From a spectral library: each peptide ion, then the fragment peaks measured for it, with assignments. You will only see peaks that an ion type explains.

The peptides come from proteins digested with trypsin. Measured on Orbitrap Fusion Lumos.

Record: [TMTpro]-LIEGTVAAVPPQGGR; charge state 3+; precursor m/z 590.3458
```text
- 611.32	100 y6+
- 818.49	43 b5+
- 800.48	37 b5-H2O+
- 852.47	21 y9+
- 531.38	20 b2+
- 306.17	18 y6++
- 781.43	18 y8+
- 717.45	17 b4+
- 418.30	17 b1+
- 514.27	16 y5+
- 660.42	15 b3+
- 710.39	15 y7+
- 594.30	12 y6-NH3+
- 988.60	9 b7+
- 175.12	8 y1+
- 917.57	8 b6+
- 1059.63	6 b8+
```
How sure: almost certain

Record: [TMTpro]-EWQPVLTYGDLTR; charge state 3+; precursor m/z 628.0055
```text
- 748.39	100 b3+
- 938.49	83 y8+
- 434.26	74 b1+
- 825.41	63 y7+
- 620.34	49 b2+
- 724.36	39 y6+
- 389.25	30 y3+
- 1134.61	27 y10+
- 561.30	19 y5+
- 136.08	14 imm. Y
- 731.37	13 b3-NH3+
- 175.12	12 y1+
```
How sure: almost certain

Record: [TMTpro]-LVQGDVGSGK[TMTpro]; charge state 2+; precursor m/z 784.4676
```text
- 418.30	100 b1+
- 517.37	71 b2+
- 652.40	57 y4+
- 923.51	54 y7+
- 817.47	52 b5+
- 751.47	46 y5+
- 305.21	43 whole tag
- 1150.64	39 y9+
- 451.32	35 y1+
- 1051.57	34 y8+
- 775.47	30 precursor-H2O++
- 645.42	27 b3+
```
How sure: almost certain